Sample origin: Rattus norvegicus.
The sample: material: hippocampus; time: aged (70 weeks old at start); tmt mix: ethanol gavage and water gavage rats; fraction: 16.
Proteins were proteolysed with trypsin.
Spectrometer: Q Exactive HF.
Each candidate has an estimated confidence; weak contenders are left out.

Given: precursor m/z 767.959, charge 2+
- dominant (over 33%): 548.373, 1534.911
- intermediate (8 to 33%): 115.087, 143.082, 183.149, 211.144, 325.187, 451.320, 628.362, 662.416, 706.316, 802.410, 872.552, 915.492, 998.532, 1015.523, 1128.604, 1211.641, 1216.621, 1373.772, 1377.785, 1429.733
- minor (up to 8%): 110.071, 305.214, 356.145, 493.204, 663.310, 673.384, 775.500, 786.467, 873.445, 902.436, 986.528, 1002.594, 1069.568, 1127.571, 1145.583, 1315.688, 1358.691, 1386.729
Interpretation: [TMTpro]-IDVILSSSQIR - 60%; [TMTpro]-AC[Carbamidomethyl]TVHLPK[TMTpro] at M+1 - 10%
Precursor neutral mass: 1533.903 Da
Peak assignments (top candidate): 305.214 (cleaved tag); 1002.594 (y9); 1534.911 (parent)